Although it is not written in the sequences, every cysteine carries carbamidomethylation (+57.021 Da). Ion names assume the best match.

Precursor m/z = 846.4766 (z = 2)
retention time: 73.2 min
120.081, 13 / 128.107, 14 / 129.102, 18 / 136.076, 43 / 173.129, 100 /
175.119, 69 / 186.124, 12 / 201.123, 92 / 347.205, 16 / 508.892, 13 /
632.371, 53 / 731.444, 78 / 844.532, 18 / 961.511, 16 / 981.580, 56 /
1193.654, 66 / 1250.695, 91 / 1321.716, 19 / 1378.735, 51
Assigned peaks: {"175.119": "y1", "347.205": "y3", "632.371": "y6", "731.444": "y7", "844.532": "y8", "981.580": "y9", "1193.654": "y11", "1250.695": "y12", "1321.716": "y13", "1378.735": "y14", "201.123": "b2", "961.511": "b10", "173.129": "a2"}
Plausible peptides:
1. SILGAGPDHLVATITAR	99%
Monoisotopic mass: 1690.9366 Da
Precursor mass error: +1.2 ppm
Matched intensity: 86%
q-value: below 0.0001

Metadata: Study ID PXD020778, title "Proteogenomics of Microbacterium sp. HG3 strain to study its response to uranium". Sample: Microbacterium sp. The study examines the proteome of Microbacterium sp. HG3 exposed to 10 µM uranyl nitrate compared with unexposed control cultures. Samples were taken 30 min, 4 h and 24 h after exposure, and spectra were searched against a protein database derived from the strain's complete genome. Sample conditions: strain: HG3. The digesting enzyme was trypsin. The mass spectrometer was Q Exactive HF.